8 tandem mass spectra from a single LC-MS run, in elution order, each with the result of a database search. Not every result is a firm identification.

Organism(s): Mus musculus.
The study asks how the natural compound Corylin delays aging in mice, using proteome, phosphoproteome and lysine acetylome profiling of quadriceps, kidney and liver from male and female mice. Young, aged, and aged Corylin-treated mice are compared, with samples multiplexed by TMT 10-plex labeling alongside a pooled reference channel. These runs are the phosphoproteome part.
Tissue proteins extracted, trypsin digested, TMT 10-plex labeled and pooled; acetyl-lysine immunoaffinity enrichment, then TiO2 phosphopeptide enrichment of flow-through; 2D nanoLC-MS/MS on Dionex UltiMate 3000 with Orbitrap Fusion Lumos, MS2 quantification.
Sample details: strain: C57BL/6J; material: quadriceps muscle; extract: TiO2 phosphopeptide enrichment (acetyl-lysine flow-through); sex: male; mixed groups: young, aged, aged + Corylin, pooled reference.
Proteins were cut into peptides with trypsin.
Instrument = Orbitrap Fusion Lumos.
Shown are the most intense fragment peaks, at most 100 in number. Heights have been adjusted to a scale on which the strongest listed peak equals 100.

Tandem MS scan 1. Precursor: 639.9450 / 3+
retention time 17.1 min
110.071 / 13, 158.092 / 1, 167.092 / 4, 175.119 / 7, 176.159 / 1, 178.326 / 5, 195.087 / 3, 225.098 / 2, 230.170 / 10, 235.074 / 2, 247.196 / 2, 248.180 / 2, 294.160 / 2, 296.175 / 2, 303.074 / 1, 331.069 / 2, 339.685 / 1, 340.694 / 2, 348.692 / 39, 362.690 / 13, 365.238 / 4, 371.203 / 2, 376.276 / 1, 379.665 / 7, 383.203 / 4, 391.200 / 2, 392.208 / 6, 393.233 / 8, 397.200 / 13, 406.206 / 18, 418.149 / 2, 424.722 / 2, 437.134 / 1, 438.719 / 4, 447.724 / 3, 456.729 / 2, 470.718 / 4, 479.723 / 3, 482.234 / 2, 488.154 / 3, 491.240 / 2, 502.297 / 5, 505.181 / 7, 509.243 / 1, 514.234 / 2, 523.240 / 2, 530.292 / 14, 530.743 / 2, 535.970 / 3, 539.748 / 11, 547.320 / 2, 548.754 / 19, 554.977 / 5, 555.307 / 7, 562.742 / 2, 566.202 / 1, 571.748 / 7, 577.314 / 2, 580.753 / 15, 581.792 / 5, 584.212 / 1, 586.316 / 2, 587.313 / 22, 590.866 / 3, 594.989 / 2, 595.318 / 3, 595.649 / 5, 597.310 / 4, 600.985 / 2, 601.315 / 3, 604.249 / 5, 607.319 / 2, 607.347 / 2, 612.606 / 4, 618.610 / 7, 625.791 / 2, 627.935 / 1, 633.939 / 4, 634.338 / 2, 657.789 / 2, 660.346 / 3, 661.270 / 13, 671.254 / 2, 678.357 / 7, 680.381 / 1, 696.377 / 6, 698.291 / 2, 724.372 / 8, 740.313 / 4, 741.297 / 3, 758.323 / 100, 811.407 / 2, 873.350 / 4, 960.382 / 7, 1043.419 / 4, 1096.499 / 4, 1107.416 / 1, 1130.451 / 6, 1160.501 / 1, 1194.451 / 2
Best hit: (+229.16)-YHGHSM(+15.99)SDPGVSY(+79.97)R (prob. 0.99)
Annotation:
- 175.119: y1+
- 418.149: y2+
- 505.181: y3+
- 604.249: y4+
- 661.270: y5+
- 758.323: y6+
- 379.665: y6++
- 873.350: y7+
- 960.382: y8+
- 1107.416: y9+
- 1194.451: y10+
- 393.233: b1+
- 530.292: b2+
- 587.313: b3+
- 294.160: b3++
- 724.372: b4+
- 362.690: b4++
- 811.407: b5+
- 406.206: b5++
- 479.723: b6++
- 523.240: b7++
- 1160.501: b8+
- 580.753: b8++
- 657.789: b10++
- 158.092: y1-NH3+
- 488.154: y3-NH3+
- 740.313: y6-H2O+
- 741.297: y6-NH3+
- 1043.419: y9-CH4SO+
- 1130.451: y10-CH4SO+
- 397.200: b5-H2O++
- 470.718: b6-H2O++
- 514.234: b7-H2O++
- 1096.499: b8-CH4SO+
- 571.748: b8-H2O++
- 365.238: a1+
- 502.297: a2+
- 696.377: a4+
- 618.610: p-CH4SO+++
- 633.939: p-H2O+++
- 167.092: int HG-CO
- 195.087: int HG
- 225.098: int HS
- 235.074: int SM(+15.99)
- 303.074: int SY(+79.97)-CO
- 331.069: int SY(+79.97)
- 437.134: int SM(+15.99)SD
- 584.212: int PGVSY(+79.97)
- 110.071: imm. H
- 230.170: cleaved tag

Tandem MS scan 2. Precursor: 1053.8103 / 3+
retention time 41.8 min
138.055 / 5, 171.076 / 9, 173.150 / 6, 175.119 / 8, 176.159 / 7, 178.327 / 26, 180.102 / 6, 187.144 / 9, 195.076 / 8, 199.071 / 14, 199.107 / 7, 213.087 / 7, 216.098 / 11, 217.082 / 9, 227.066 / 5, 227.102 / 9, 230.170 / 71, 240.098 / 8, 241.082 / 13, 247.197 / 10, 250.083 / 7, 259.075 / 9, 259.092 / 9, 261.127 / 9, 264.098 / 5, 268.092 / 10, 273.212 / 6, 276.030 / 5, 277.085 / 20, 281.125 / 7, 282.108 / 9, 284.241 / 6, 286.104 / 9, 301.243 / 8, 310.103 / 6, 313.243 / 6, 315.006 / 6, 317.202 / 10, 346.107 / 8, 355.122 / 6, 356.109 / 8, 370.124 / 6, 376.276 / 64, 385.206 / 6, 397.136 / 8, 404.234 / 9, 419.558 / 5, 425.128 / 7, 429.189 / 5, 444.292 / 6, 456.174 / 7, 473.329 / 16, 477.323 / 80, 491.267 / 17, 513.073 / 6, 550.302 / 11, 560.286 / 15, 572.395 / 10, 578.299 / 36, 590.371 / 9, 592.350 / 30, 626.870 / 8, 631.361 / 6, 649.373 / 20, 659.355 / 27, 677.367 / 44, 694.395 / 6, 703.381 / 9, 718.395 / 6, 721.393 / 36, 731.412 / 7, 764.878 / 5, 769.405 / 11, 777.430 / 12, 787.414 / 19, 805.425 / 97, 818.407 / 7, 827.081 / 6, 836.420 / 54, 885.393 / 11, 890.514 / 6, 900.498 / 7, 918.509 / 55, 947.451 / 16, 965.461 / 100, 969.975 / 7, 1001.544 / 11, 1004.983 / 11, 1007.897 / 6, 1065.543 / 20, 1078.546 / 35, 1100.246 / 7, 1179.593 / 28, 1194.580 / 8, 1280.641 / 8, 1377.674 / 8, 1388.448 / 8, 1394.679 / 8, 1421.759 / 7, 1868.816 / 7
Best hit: (+229.16)-SSSSVQLM(+15.99)ES(+79.97)SESTNTTIEDEDTK(+229.16) (prob. 0.40); or (+229.16)-SSSSVQLM(+15.99)ESS(+79.97)ESTNTTIEDEDTK(+229.16) (prob. 0.35); or (+229.16)-SSSSVQLM(+15.99)ESSES(+79.97)TNTTIEDEDTK(+229.16) (prob. 0.20); or (+229.16)-SSSSVQLM(+15.99)ESSEST(+79.97)NTTIEDEDTK(+229.16) (prob. 0.05)
Annotation, assuming the first:
- 376.276: y1+
- 477.323: y2+
- 592.350: y3+
- 721.393: y4+
- 836.420: y5+
- 965.461: y6+
- 1078.546: y7+
- 1179.593: y8+
- 1280.641: y9+
- 1394.679: y10+
- 317.202: b1+
- 404.234: b2+
- 491.267: b3+
- 578.299: b4+
- 677.367: b5+
- 805.425: b6+
- 918.509: b7+
- 1065.543: b8+
- 1194.580: b9+
- 703.381: y4-H2O+
- 818.407: y5-H2O+
- 947.451: y6-H2O+
- 560.286: b4-H2O+
- 659.355: b5-H2O+
- 787.414: b6-H2O+
- 900.498: b7-H2O+
- 1001.544: b8-CH4SO+
- 550.302: a4+
- 649.373: a5+
- 777.430: a6+
- 890.514: a7+
- 199.071: int SE-H2O
- 216.098: int TN
- 217.082: int SE
- 259.075: int M(+15.99)E-H2O
- 261.127: int LM(+15.99)
- 277.085: int M(+15.99)E
- 230.170: cleaved tag

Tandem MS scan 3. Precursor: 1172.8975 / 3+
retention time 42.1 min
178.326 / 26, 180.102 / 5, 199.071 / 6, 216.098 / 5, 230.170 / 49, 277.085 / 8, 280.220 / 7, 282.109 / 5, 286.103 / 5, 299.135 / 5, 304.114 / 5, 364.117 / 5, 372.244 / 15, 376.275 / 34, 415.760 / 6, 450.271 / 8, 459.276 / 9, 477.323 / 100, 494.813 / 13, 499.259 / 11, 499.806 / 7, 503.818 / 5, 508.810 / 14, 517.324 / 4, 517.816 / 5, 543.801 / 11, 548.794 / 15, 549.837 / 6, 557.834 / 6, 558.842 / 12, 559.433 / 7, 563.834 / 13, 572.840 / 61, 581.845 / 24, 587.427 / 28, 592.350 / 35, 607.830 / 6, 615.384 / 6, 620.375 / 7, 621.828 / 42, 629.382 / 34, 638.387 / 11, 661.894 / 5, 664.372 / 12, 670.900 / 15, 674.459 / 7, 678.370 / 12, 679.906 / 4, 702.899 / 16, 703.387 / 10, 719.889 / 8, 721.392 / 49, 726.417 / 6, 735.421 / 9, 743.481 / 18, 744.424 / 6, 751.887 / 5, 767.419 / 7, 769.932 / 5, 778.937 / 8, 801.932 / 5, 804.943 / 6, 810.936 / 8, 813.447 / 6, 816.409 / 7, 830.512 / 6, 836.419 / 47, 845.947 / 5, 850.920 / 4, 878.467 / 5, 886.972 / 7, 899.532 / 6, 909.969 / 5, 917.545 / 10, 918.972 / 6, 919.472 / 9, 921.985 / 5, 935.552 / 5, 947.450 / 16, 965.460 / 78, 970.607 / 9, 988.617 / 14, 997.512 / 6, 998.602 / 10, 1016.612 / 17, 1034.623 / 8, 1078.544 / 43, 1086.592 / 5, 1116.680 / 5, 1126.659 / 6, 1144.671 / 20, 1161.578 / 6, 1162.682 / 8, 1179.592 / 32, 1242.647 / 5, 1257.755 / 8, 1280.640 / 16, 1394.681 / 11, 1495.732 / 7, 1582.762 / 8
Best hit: (+229.16)-K(+229.16)SS(+79.97)SSVQLM(+15.99)ESSESTNTTIEDEDTK(+229.16) (prob. 0.90); or (+229.16)-K(+229.16)S(+79.97)SSSVQLM(+15.99)ESSESTNTTIEDEDTK(+229.16) (prob. 0.05)
Annotation, assuming the first:
- 376.275: y1+
- 477.323: y2+
- 592.350: y3+
- 721.392: y4+
- 836.419: y5+
- 965.460: y6+
- 1078.544: y7+
- 1179.592: y8+
- 1280.640: y9+
- 1394.681: y10+
- 1495.732: y11+
- 1582.762: y12+
- 587.427: b1+
- 674.459: b2+
- 1242.647: b7+
- 621.828: b7++
- 678.370: b8++
- 751.887: b9++
- 816.409: b10++
- 703.387: y4-H2O+
- 947.450: y6-H2O+
- 1161.578: y8-H2O+
- 743.481: b3-H3PO4+
- 372.244: b3-H3PO4++
- 830.512: b4-H3PO4+
- 415.760: b4-H3PO4++
- 917.545: b5-H3PO4+
- 997.512: b5-H2O+
- 459.276: b5-H3PO4++
- 499.259: b5-H2O++
- 1016.612: b6-H3PO4+
- 508.810: b6-H3PO4++
- 548.794: b6-H2O++
- 1144.671: b7-H3PO4+
- 572.840: b7-H3PO4++
- 1257.755: b8-H3PO4+
- 629.382: b8-H3PO4++
- 702.899: b9-H3PO4++
- 767.419: b10-H3PO4++
- 810.936: b11-H3PO4++
- 850.920: b11-H2O++
- 918.972: b13-H3PO4++
- 559.433: a1+
- 216.098: int TN
- 277.085: int M(+15.99)E
- 286.103: int ESS-H2O
- 304.114: int ESS
- 364.117: int M(+15.99)ES
- 230.170: cleaved tag
- 919.472: b13-H3PO4++ 13C

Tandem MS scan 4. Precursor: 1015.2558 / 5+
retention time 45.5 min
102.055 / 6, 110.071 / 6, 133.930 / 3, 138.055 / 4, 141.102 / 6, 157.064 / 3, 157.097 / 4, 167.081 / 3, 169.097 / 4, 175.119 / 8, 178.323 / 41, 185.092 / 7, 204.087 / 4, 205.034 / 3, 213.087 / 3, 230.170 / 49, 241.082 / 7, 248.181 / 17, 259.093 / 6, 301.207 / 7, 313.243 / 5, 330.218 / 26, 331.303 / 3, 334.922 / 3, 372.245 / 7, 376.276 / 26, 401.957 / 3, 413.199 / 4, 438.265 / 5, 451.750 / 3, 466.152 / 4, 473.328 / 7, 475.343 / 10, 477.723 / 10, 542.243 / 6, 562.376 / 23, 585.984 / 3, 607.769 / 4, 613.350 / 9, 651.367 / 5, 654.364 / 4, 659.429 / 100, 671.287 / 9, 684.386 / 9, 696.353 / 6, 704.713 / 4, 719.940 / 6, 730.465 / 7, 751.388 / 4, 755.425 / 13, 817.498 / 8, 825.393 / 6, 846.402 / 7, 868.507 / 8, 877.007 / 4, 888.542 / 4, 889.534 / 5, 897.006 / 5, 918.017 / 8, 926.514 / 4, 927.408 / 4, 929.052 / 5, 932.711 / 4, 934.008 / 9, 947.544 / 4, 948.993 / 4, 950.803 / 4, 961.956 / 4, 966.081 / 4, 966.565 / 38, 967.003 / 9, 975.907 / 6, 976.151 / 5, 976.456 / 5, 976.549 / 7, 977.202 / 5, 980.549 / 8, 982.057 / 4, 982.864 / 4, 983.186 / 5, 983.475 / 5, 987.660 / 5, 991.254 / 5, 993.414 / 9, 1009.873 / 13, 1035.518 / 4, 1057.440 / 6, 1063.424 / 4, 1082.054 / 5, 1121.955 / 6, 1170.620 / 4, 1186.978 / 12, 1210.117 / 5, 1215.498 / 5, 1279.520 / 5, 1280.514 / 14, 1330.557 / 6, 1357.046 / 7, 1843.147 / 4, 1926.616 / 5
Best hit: (+229.16)-AHEEEEEEEEENRDEEEGEAT(+79.97)TEEDDK(+229.16)EEAVASAPSVK(+229.16) (prob. 0.45); or (+229.16)-AHEEEEEEEEENRDEEEGEATT(+79.97)EEDDK(+229.16)EEAVASAPSVK(+229.16) (prob. 0.45)
Annotation, assuming the first:
- 376.276: y1+
- 475.343: y2+
- 562.376: y3+
- 659.429: y4+
- 330.218: y4++
- 730.465: y5+
- 817.498: y6+
- 888.542: y7+
- 301.207: b1+
- 438.265: b2+
- 696.353: b4+
- 825.393: b5+
- 413.199: b5++
- 477.723: b6++
- 542.243: b7++
- 671.287: b9++
- 1057.440: b15++
- 1121.955: b16++
- 1279.520: b19++
- 102.055: imm. E
- 110.071: imm. H
- 230.170: cleaved tag

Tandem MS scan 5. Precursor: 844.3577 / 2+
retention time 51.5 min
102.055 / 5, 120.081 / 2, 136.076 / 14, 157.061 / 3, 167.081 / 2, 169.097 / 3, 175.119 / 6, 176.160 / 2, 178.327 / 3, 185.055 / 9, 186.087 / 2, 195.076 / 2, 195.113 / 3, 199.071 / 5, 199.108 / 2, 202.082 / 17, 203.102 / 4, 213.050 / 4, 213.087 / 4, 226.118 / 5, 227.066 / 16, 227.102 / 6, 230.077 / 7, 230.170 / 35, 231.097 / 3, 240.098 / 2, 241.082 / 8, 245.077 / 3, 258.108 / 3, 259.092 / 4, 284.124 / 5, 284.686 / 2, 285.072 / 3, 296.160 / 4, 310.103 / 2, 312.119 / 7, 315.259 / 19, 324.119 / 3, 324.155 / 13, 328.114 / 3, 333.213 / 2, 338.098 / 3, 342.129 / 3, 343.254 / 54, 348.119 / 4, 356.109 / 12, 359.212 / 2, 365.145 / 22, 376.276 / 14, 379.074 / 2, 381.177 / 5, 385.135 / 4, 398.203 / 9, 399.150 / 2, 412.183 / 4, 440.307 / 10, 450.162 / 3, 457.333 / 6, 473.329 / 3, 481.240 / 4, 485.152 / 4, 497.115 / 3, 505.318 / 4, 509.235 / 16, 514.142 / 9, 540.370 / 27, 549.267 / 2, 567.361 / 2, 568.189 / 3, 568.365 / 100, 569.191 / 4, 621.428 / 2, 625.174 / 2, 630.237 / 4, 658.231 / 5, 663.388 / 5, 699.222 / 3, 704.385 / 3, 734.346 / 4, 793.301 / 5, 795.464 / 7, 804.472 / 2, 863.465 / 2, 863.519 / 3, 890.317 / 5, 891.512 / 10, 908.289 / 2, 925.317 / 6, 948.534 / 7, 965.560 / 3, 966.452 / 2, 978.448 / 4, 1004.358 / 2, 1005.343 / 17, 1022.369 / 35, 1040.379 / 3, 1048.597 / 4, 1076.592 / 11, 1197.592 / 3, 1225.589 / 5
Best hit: (+229.16)-LPQPPEGQC(+45.99)YS(+79.97)N (prob. 0.98)
Annotation:
- 343.254: b1+
- 440.307: b2+
- 568.365: b3+
- 891.512: b6+
- 948.534: b7+
- 1076.592: b8+
- 1225.589: b9+
- 202.082: y2-H3PO4+
- 365.145: y3-H3PO4+
- 514.142: y4-H3PO4+
- 699.222: y6-H3PO4+
- 925.317: y8-H3PO4+
- 1022.369: y9-H3PO4+
- 315.259: a1+
- 540.370: a3+
- 863.519: a6+
- 1048.597: a8+
- 1197.592: a9+
- 186.087: int GQ
- 195.113: int PP
- 199.108: int PE-CO
- 226.118: int PQ
- 227.102: int PE
- 284.124: int PEG
- 324.155: int PPE
- 381.177: int PPEG
- 412.183: int PEGQ
- 509.235: int PPEGQ
- 549.267: int PQPPE
- 658.231: int PPEGQC(+45.99)
- 102.055: imm. E
- 136.076: imm. Y
- 230.170: cleaved tag

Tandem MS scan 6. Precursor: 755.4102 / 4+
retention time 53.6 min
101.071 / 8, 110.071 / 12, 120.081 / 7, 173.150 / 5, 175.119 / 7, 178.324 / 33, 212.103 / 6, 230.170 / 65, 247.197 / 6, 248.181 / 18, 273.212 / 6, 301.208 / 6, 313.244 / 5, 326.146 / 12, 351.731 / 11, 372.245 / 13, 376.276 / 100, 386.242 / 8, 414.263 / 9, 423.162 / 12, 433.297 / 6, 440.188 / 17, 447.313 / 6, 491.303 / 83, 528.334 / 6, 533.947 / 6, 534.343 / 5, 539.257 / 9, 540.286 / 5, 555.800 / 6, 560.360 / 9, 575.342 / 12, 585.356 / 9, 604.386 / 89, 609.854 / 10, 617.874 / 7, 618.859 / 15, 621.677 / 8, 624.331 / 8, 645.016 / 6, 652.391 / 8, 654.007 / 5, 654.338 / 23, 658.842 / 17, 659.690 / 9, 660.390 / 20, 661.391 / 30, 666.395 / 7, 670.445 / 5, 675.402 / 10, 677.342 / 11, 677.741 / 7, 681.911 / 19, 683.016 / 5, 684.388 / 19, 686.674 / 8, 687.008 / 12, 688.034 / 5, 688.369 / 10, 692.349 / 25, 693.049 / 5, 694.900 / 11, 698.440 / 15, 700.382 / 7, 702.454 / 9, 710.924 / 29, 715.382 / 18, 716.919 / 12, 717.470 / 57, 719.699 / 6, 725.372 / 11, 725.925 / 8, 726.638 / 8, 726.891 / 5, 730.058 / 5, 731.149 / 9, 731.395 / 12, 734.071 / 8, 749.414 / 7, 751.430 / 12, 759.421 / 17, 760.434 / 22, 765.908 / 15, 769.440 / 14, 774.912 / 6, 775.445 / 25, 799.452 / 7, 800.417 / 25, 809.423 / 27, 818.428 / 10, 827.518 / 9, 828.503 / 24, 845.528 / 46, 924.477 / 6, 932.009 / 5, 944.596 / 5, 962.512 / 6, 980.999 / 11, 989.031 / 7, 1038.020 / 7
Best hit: (+229.16)-K(+229.16)DS(+79.97)LGAHSITSPGGNNVQLIDK(+229.16) (prob. 0.99)
Annotation:
- 376.276: y1+
- 491.303: y2+
- 604.386: y3+
- 717.470: y4+
- 845.528: y5+
- 944.596: y6+
- 702.454: b2+
- 351.731: b2++
- 555.800: b6++
- 624.331: b7++
- 774.912: b10++
- 818.428: b11++
- 980.999: b15++
- 654.338: b15+++
- 1038.020: b16++
- 692.349: b16+++
- 725.372: b17+++
- 827.518: y5-H2O+
- 828.503: y5-NH3+
- 414.263: y5-H2O++
- 386.242: b3-H3PO4++
- 575.342: b7-H3PO4++
- 618.859: b8-H3PO4++
- 658.842: b8-H2O++
- 675.402: b9-H3PO4++
- 715.382: b9-H2O++
- 725.925: b10-H3PO4++
- 765.908: b10-H2O++
- 769.440: b11-H3PO4++
- 809.423: b11-H2O++
- 932.009: b15-H3PO4++
- 989.031: b16-H3PO4++
- 212.103: int PGG
- 326.146: int PGGN
- 440.188: int PGGNN
- 539.257: int PGGNNV
- 101.071: imm. Q
- 110.071: imm. H
- 230.170: cleaved tag

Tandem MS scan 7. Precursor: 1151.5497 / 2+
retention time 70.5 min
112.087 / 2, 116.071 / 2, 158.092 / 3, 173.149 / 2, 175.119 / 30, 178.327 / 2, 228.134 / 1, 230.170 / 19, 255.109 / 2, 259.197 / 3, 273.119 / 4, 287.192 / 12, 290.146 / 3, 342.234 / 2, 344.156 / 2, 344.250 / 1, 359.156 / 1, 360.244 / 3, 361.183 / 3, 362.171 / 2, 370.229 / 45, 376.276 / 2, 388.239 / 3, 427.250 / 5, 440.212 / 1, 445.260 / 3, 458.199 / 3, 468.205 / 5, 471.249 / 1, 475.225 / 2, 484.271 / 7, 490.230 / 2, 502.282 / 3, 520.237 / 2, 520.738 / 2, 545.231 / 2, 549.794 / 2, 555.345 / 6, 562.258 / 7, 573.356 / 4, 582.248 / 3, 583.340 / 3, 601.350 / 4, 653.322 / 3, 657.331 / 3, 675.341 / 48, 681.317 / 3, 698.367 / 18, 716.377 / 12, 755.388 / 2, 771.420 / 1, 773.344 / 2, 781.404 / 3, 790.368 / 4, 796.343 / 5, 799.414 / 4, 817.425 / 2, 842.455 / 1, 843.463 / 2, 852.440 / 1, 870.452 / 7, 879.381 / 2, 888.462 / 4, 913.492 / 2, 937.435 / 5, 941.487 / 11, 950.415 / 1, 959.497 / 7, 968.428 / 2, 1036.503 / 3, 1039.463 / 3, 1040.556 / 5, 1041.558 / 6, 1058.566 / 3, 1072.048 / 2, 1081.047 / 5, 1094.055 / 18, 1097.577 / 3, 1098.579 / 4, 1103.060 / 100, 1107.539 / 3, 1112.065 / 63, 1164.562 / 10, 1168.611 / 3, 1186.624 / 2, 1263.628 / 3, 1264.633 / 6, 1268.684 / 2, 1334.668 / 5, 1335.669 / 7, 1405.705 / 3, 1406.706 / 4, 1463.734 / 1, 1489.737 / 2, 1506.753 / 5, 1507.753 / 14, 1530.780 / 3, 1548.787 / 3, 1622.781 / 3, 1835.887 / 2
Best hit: (+229.16)-GT(+79.97)GGVDTAAVGAVFDISNADR (prob. 0.99)
Annotation:
- 175.119: y1+
- 290.146: y2+
- 361.183: y3+
- 475.225: y4+
- 562.258: y5+
- 675.341: y6+
- 790.368: y7+
- 937.435: y8+
- 1036.503: y9+
- 1107.539: y10+
- 1164.562: y11+
- 1263.628: y12+
- 1334.668: y13+
- 1405.705: y14+
- 1506.753: y15+
- 287.192: b1+
- 468.205: b2+
- 582.248: b4+
- 681.317: b5+
- 796.343: b6+
- 968.428: b8+
- 1039.463: b9+
- 158.092: y1-NH3+
- 273.119: y2-NH3+
- 344.156: y3-NH3+
- 458.199: y4-NH3+
- 545.231: y5-NH3+
- 657.331: y6-H2O+
- 773.344: y7-NH3+
- 1489.737: y15-NH3+
- 370.229: b2-H3PO4+
- 427.250: b3-H3PO4+
- 484.271: b4-H3PO4+
- 583.340: b5-H3PO4+
- 698.367: b6-H3PO4+
- 799.414: b7-H3PO4+
- 879.381: b7-H2O+
- 870.452: b8-H3PO4+
- 950.415: b8-H2O+
- 941.487: b9-H3PO4+
- 1040.556: b10-H3PO4+
- 1097.577: b11-H3PO4+
- 1168.611: b12-H3PO4+
- 259.197: a1+
- 440.212: a2+
- 653.322: a5+
- 228.134: int AVG
- 359.156: int DTAA
- 362.171: int VFD
- 112.087: imm. R-NH3
- 230.170: cleaved tag
- 1041.558: b10-H3PO4+ 13C
- 1335.669: y13+ 13C
- 1406.706: y14+ 13C

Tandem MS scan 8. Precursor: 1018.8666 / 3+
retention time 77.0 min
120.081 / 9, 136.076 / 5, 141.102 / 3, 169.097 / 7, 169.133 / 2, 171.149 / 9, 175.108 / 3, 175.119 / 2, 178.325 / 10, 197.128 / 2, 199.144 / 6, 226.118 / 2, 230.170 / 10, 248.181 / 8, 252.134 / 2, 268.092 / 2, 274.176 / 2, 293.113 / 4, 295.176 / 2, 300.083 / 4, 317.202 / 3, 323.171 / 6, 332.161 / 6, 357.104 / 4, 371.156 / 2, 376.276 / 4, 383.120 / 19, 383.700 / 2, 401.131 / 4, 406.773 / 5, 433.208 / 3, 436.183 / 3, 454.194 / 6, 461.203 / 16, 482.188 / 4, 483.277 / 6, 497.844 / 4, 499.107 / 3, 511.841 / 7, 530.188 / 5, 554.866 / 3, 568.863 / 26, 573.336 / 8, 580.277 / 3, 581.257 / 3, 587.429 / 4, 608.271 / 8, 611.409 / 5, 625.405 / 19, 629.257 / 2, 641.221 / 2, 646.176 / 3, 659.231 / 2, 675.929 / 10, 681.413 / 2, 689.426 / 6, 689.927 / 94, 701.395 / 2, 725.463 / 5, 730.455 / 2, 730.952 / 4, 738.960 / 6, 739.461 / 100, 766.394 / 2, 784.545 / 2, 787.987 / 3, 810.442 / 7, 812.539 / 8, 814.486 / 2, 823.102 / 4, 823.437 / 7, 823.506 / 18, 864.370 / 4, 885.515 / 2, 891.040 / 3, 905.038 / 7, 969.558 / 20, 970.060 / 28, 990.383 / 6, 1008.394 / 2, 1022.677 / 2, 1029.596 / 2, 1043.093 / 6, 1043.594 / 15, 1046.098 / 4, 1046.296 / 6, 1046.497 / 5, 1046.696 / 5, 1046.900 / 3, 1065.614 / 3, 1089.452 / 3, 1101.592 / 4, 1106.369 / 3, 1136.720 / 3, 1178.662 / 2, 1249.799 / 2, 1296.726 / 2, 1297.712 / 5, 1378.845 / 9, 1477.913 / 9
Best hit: (+229.16)-K(+229.16)GPAPLNLEVPAYEFTS(+79.97)DDVVVVG (prob. 0.65); or (+229.16)-K(+229.16)GPAPLNLEVPAYEFT(+79.97)SDDVVVVG (prob. 0.30)
Annotation, assuming the first:
- 175.108: y2+
- 274.176: y3+
- 587.429: b1+
- 812.539: b4+
- 406.773: b4++
- 1022.677: b6+
- 511.841: b6++
- 1136.720: b7+
- 568.863: b7++
- 1249.799: b8+
- 625.405: b8++
- 1378.845: b9+
- 689.927: b9++
- 1477.913: b10+
- 739.461: b10++
- 787.987: b11++
- 823.506: b12++
- 905.038: b13++
- 969.558: b14++
- 1043.093: b15++
- 681.413: b9-NH3++
- 730.455: b10-H2O++
- 730.952: b10-NH3++
- 784.545: a4+
- 141.102: int PA-CO
- 169.097: int PA
- 169.133: int VP-CO
- 171.149: int VV-CO
- 197.128: int VP
- 199.144: int VV
- 226.118: int GPA
- 293.113: int YE
- 323.171: int GPAP
- 332.161: int PAY
- 461.203: int PAYE
- 499.107: int TS(+79.97)DD
- 608.271: int PAYEF
- 120.081: imm. F
- 136.076: imm. Y
- 230.170: cleaved tag
- 970.060: b14++ 13C
- 1043.594: b15++ 13C